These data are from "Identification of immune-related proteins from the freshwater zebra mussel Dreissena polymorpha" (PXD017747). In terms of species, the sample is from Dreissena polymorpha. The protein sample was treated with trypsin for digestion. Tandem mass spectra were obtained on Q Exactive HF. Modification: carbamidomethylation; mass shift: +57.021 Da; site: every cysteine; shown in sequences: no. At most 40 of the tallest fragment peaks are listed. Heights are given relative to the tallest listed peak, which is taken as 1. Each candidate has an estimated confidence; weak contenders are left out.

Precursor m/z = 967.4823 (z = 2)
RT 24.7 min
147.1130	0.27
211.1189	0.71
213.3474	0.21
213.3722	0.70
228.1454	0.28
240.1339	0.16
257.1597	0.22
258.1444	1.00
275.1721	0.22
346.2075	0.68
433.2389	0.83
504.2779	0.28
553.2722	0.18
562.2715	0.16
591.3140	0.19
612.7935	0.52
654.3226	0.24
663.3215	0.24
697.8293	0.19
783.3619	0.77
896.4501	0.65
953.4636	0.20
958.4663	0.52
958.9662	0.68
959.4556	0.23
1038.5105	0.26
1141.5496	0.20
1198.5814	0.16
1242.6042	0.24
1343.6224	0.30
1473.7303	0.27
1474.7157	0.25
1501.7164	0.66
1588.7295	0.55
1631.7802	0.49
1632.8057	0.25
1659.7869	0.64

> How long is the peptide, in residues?
The peptide has 19 residues.

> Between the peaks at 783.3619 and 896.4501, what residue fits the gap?
The observed gap, 113.0882, agrees with the residue mass of leucine or isoleucine (L/I), 113.0841.

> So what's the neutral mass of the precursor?
It is 1932.950 Da, since (m/z − 1.00728) × 2 gives that value.

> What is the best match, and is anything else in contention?
  ARPEAEEIGSTTTSASAQK (0.90)

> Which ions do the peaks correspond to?
147.1130 [y1], 211.1189 [b2-NH3], 228.1454 [b2], 257.1597 [y2-H2O], 258.1444 [y2-NH3], 275.1721 [y2], 346.2075 [y3], 433.2389 [y4], 504.2779 [y5], 562.2715 [b11-H2O(2+)], 591.3140 [y6], 612.7935 [b12-H2O(2+)], 654.3226 [b6], 663.3215 [b13-H2O(2+)], 783.3619 [b7], 896.4501 [b8], 953.4636 [b9], 958.4663 [prec-H2O(2+)], 958.9662 [prec-NH3(2+)], 1038.5105 [y11], 1141.5496 [b11], 1242.6042 [b12], 1501.7164 [b15], 1588.7295 [b16], 1631.7802 [a17], 1659.7869 [b17]

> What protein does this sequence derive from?
Signal peptidase complex subunit 1 (DPMN_119604, A0A9D4JS31), residues 86 to 104.

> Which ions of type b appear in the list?
b2, b6, b7, b8, b9, b11, b12, b15, b16 and b17.

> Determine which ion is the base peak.
m/z 258.1444 represents y2-NH3, namely the last 2 residues (QK), charge 1+ after loss of ammonia.